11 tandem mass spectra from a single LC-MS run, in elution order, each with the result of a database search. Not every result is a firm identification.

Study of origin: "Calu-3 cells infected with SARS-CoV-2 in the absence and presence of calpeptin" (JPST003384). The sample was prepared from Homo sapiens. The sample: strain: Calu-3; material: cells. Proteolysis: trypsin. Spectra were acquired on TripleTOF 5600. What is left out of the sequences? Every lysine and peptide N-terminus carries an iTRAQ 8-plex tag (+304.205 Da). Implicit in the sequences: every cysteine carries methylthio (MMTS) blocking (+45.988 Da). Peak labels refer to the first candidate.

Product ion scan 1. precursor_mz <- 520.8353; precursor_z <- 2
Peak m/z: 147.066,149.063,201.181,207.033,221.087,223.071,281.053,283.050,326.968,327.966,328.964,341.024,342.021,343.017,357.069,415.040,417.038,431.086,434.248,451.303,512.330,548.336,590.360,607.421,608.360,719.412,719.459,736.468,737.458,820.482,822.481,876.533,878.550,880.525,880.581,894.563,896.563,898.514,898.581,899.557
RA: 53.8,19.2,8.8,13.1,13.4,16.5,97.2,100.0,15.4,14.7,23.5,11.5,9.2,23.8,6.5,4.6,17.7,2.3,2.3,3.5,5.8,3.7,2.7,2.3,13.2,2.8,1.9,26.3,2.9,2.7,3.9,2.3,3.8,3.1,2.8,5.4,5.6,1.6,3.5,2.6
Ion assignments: none made
Plausible peptides: unidentified

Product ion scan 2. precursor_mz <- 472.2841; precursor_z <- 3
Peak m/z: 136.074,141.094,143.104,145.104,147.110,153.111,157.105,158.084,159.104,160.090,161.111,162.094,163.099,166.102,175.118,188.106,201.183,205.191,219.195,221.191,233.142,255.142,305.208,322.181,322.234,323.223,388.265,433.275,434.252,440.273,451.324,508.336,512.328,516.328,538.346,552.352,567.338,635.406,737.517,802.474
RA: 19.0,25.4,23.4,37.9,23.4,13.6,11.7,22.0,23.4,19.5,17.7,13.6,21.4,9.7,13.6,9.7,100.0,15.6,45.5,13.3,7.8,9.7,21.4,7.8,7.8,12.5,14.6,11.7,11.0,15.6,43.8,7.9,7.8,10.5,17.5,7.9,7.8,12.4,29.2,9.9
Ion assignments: none made
Plausible peptides: none found

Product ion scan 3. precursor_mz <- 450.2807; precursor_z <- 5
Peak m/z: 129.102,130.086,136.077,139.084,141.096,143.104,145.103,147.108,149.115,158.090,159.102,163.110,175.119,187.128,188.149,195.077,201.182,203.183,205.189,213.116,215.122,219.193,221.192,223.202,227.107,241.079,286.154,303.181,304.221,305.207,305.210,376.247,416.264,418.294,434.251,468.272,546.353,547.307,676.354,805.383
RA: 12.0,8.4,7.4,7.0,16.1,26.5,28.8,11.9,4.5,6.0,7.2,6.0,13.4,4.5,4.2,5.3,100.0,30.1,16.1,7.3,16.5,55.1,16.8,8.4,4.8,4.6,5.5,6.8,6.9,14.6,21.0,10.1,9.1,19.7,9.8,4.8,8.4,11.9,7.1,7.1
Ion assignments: none made
Plausible peptides: unidentified

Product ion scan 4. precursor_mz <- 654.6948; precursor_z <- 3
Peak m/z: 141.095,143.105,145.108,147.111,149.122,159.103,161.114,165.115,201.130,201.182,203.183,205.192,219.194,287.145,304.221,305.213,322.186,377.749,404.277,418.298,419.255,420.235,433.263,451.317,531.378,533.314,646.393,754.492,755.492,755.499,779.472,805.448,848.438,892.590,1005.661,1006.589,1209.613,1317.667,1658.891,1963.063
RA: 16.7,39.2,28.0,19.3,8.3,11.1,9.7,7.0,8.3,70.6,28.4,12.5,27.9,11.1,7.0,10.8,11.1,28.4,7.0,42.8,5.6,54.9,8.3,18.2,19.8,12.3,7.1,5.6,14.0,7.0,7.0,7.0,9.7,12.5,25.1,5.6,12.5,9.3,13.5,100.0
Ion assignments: none made
Plausible peptides: not identified

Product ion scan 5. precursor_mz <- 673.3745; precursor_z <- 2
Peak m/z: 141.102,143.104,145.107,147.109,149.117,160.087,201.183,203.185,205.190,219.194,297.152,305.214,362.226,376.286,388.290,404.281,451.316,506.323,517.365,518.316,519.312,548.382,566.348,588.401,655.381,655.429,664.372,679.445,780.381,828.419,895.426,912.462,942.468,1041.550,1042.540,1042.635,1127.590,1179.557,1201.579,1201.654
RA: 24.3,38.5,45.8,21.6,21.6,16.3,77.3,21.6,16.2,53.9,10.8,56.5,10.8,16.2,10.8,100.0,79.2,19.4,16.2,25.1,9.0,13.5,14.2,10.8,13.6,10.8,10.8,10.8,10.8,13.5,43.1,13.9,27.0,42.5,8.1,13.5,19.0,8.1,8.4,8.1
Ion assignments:
y1 +K 451.316
y2 +D 566.348
y4 +LC 828.419
b3 +AAA 518.316
b6 +LCD 895.426
precursor-H2O++ 664.372
Plausible peptides:
1. AAALCDK (70%)

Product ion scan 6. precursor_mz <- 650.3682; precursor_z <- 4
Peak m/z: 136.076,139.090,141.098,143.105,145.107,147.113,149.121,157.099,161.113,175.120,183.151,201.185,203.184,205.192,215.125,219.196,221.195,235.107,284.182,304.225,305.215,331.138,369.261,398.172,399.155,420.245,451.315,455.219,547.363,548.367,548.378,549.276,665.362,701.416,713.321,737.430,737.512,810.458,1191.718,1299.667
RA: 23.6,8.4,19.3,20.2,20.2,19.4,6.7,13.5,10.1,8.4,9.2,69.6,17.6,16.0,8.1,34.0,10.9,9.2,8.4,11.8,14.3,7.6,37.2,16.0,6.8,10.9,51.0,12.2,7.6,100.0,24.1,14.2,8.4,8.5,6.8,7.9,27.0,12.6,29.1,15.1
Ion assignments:
y1 +K 451.315
y2 +P 548.367
y4 +DF 810.458
b1 +K 737.512
b1++ 369.261
b5 1191.718
b8++ +PAN 737.430
whole tag 305.215
Plausible peptides:
1. KPIEDPANDTVDFPK (90%)
Monoisotopic mass: 2597.4469 Da | Protein match: Catenin delta-1 (CTNND1, O60716) | Location: 634-648

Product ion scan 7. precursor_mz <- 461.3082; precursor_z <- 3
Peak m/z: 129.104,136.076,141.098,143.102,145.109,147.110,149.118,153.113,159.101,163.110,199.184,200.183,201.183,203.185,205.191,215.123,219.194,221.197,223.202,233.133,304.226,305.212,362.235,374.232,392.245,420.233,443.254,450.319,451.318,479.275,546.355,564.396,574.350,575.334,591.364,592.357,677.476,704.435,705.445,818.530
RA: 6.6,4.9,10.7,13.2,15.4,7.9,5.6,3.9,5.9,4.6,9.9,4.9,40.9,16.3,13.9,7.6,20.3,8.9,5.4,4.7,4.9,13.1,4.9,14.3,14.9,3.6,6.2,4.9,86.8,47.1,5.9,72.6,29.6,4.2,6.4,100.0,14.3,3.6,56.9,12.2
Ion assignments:
y1 +K 451.318
y2 +L 564.396
y3 +I 677.476
b1 +S 392.245
b2 +S 479.275
b3 +L 592.357
b4 +I 705.445
b5 +I 818.530
b3-H2O 574.350
whole tag 305.212
Plausible peptides:
1. SSLIILK (40%)
2. SSILIIK (40%)
Leucine and isoleucine cannot be told apart here.

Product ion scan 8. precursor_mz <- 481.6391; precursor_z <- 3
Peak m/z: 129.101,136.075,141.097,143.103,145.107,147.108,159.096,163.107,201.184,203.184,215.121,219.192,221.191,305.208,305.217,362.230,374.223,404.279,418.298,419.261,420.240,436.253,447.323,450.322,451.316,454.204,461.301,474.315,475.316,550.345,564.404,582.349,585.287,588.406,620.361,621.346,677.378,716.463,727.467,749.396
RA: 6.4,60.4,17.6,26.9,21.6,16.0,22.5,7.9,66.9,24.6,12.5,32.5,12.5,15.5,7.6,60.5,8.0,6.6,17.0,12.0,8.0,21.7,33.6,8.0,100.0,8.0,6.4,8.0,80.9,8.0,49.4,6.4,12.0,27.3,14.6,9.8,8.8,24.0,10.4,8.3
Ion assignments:
y1 +K 451.316
y2 +L 564.404
y3 +Y 727.467
b1 +G 362.230
b2 +I 475.316
b3 +I 588.406
b4 +Q 716.463
a2 447.323
imm. Y 136.075
Plausible peptides:
1. GIIQYLK (75%)

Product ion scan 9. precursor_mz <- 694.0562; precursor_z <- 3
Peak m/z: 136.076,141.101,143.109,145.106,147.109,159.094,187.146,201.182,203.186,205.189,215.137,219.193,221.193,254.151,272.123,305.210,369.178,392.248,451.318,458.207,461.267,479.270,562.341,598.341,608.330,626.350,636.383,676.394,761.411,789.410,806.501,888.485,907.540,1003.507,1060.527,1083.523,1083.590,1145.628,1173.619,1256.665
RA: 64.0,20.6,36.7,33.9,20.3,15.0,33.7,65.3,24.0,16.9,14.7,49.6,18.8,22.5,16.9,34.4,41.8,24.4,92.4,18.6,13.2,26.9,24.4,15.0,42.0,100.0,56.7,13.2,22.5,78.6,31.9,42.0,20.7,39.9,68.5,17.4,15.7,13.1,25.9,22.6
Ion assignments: none made
Plausible peptides: unassigned

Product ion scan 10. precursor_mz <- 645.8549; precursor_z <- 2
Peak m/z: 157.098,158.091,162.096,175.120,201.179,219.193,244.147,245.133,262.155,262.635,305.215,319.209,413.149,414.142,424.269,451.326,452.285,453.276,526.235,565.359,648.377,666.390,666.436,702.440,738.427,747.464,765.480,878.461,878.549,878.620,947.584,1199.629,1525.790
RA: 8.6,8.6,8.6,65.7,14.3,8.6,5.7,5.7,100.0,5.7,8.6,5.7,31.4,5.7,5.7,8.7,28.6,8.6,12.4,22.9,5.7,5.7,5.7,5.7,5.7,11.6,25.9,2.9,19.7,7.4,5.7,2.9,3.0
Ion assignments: none made
Plausible peptides: unknown

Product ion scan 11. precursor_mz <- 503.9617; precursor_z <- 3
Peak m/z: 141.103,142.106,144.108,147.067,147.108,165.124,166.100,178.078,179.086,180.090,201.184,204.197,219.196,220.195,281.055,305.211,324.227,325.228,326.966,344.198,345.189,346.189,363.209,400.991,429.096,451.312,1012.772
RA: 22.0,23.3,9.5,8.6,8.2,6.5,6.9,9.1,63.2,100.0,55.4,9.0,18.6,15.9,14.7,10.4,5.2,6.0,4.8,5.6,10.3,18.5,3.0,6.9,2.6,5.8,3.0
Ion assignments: none made
Plausible peptides: not identified